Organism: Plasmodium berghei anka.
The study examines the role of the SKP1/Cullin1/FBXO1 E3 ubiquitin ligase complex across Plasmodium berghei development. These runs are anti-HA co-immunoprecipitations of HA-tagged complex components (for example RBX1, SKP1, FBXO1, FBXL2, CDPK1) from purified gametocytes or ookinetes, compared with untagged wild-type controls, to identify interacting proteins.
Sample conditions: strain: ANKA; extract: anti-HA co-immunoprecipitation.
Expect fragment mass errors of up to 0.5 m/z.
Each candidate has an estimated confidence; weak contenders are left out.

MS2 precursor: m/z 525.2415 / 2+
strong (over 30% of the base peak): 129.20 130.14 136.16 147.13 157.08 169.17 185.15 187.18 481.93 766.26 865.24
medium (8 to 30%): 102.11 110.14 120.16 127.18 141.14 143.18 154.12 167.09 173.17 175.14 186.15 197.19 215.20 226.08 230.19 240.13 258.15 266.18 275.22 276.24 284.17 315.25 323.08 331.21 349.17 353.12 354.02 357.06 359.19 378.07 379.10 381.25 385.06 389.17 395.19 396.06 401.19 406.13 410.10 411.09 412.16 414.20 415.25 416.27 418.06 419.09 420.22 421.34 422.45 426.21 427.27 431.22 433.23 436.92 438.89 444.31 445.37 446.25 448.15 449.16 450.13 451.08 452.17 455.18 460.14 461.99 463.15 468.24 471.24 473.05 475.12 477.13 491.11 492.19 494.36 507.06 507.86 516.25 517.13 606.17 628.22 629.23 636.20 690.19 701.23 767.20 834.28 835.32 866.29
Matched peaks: y1-H2O = 129.20, y6 = 766.26, y8 2+ = 481.93, y7 = 865.24, a2 = 157.08, b2 = 185.15, y1 = 147.13, y6 iso1 = 767.20, y5 = 606.17, y7 iso1 = 866.29, y2 = 276.24, y4 = 446.25, precursor-H2O 2+ = 516.25, b4 = 444.31, b3 = 284.17, b4-H2O = 426.21, b3-H2O = 266.18, b2-H2O = 167.09, y3 = 389.17
Top hit: SPVC(+57.02)C(+57.02)GIEK (confident)
Modifications: carbamidomethylation on C4 and carbamidomethylation on C5 | Explained intensity: 33% | Measured neutral mass: 1048.468 Da | Residues the ladder does not order: none